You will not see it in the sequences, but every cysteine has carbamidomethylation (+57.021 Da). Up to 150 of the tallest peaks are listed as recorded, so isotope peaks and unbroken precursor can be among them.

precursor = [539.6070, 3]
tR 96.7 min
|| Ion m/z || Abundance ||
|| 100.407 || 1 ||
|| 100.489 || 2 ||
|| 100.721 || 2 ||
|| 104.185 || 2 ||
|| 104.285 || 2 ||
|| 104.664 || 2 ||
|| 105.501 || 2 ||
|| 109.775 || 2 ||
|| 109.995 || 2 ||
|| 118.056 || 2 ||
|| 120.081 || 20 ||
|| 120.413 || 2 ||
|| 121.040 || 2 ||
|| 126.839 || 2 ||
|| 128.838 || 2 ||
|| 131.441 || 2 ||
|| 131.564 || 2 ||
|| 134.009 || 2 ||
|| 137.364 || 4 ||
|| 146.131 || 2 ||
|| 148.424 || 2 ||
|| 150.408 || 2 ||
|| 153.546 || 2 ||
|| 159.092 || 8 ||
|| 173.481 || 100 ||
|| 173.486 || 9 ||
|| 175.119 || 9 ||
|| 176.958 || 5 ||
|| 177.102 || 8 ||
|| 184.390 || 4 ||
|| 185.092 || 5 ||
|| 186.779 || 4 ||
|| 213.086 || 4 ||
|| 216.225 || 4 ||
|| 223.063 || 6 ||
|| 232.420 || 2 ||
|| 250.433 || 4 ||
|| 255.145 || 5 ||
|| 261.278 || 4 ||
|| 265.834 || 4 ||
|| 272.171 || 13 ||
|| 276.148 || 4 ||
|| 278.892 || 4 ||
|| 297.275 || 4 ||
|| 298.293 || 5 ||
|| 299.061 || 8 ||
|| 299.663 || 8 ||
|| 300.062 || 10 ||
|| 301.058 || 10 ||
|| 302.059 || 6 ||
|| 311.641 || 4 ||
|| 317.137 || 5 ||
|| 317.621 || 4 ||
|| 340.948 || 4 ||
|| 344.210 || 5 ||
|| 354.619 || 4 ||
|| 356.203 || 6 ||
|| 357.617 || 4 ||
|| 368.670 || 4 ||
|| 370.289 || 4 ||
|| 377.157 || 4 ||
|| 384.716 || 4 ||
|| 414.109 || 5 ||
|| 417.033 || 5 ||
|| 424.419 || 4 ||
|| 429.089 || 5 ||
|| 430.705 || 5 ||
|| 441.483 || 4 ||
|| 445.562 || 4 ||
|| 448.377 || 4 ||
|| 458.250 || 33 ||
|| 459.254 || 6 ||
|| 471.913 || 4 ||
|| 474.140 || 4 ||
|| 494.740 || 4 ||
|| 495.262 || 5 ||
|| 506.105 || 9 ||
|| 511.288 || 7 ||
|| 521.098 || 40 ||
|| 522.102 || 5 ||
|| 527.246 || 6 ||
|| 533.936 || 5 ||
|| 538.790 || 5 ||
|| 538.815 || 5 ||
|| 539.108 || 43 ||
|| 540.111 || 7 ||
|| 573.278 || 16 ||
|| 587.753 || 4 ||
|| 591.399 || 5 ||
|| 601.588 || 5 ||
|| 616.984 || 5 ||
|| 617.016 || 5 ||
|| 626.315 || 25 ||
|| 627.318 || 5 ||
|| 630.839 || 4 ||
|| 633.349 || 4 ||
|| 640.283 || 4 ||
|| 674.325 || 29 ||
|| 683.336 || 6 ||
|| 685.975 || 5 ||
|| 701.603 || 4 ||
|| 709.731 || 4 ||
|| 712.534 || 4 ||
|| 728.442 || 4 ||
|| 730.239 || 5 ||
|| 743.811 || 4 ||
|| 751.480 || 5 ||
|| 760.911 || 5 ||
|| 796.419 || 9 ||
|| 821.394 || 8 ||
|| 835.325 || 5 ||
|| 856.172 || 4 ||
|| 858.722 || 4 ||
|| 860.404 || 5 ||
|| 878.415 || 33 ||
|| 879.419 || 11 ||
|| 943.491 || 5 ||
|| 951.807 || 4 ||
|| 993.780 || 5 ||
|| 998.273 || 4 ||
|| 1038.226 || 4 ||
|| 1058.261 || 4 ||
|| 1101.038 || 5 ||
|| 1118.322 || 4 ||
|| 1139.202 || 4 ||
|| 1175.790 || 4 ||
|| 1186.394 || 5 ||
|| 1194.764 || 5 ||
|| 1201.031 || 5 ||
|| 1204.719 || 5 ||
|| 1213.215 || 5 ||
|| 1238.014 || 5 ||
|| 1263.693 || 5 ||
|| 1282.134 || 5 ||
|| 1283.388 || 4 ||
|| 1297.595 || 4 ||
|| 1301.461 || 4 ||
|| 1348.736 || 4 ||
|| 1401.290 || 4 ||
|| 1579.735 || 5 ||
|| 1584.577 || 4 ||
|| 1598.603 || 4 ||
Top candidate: DPAKDVIGFTDWPR
ID confidence: very strong, 99%
Modified residues: none; Chemical formula: C74H109N19O22; Theoretical neutral mass: 1615.7995 Da; Bonds covered: 10 of 13; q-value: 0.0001; Protein match: NADH:flavin oxidoreductase/NADH oxidase N-terminal domain-containing protein (CHLRE_17g727300v5, A8J6R7); Position in protein: 370-383; Protein's organism: Chlamydomonas reinhardtii; Order not fixed by the main ion series: D1-P2, A3-D5
Fragment ions:
458.250: y3
878.415: y7
674.325: y5
626.315: b6
120.081: imm F
573.278: y4
272.171: y2
879.419: y7 isotope
796.419: b8
175.119: y1
821.394: y6
159.092: imm W
511.288: internal PAKDV
527.246: b5
459.254: y3 isotope
255.145: y2-NH3
627.318: b6 isotope
430.705: y7-H2O²⁺
860.404: y7-H2O
185.092: a2
533.936: precursor-NH3³⁺
943.491: b9
213.086: b2

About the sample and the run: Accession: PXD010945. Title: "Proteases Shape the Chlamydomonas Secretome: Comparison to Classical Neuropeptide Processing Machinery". Organism(s): Chlamydomonas reinhardtii. Sample details: material: soluble secretome of mating gametes; extract: SDS-PAGE gel slice, tryptic digest. Digestion enzyme: trypsin. Mass spectrometer: Orbitrap Fusion. Fragmentation method: HCD.